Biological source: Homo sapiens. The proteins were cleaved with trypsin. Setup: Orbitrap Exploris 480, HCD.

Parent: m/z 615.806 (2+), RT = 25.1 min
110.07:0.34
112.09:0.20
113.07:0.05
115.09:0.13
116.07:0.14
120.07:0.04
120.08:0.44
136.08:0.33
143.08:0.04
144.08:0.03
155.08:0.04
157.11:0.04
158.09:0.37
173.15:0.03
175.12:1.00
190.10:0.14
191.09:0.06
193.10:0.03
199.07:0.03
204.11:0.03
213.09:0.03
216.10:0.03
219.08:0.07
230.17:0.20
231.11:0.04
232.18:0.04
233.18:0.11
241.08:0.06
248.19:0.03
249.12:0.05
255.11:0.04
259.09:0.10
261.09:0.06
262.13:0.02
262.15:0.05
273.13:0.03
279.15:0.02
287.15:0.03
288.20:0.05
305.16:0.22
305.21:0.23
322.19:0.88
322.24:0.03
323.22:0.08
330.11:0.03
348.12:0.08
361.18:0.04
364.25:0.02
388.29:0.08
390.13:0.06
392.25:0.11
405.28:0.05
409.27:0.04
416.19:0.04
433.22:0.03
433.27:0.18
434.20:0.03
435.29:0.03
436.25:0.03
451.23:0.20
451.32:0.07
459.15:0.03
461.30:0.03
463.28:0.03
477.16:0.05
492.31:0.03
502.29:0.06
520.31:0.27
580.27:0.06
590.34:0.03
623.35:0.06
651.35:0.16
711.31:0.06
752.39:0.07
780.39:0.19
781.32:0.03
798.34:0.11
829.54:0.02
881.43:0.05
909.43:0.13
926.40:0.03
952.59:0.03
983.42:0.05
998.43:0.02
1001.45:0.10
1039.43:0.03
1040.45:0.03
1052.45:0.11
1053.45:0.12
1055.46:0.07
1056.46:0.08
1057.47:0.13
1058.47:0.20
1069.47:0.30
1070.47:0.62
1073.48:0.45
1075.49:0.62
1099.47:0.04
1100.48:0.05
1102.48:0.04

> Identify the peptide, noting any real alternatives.
(+304.21)-QSMEEFR, 99%

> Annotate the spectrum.
112.09 -> imm R-NH3 | 120.08 -> imm F | 157.11 -> y1-H2O | 158.09 -> y1-NH3 | 175.12 -> y1 | 305.16 -> y2-NH3 | 305.21 -> cleaved tag | 322.19 -> y2 | 330.11 -> internal SME-H2O | 348.12 -> internal SME | 390.13 -> internal MEE | 405.28 -> a1 | 433.22 -> y3-H2O | 433.27 -> b1 | 434.20 -> y3-NH3 | 451.23 -> y3 | 477.16 -> internal SMEE | 492.31 -> a2 | 502.29 -> b2-H2O | 520.31 -> b2 | 580.27 -> y4 | 623.35 -> a3 | 651.35 -> b3 | 711.31 -> y5 | 752.39 -> a4 | 780.39 -> b4 | 781.32 -> y6-NH3 | 798.34 -> y6 | 881.43 -> a5 | 909.43 -> b5

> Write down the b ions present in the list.
b1, b2, b3, b4 and b5.

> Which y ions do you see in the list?
y1, y2, y3, y4, y5 and y6.

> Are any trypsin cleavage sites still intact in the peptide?
There are none.